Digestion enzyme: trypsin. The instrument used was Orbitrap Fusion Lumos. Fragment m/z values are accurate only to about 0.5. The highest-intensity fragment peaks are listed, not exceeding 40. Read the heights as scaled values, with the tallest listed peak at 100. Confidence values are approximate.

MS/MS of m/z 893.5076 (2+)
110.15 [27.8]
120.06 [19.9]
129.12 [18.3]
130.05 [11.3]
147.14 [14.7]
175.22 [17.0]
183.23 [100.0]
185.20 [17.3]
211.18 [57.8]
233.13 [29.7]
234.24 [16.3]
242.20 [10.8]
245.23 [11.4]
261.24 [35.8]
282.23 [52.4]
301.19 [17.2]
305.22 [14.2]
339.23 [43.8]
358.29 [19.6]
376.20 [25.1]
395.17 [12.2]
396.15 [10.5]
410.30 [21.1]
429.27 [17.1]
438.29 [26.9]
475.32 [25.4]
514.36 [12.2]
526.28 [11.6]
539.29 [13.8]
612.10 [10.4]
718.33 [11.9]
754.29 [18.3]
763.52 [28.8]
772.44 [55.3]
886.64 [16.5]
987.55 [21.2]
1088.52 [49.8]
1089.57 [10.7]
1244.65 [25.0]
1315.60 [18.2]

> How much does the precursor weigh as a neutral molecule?
First m/z − 1.00728, then × 2: 1785.001 Da.

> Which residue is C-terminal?
Lysine, symbol K.

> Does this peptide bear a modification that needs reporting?
No, nothing to report.

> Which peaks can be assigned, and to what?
{"y1 +K": 147.14, "y3 +AS": 305.22, "y4 +A": 376.20, "y5 +V": 475.32, "y8 +PSI": 772.44, "y9 +N": 886.64, "y10 +T": 987.55, "y11 +T": 1088.52, "y13 +GV": 1244.65, "y14 +A": 1315.60, "y16^2 +PI": 763.52, "b2 +IF": 261.24, "b3 +P": 358.29, "y1-H2O": 129.12, "a2": 233.13, "a5": 514.36, "imm. F": 120.06, "y11 13C": 1089.57}

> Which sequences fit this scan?
IFPIAGVTTNPSIVAASK [very strong]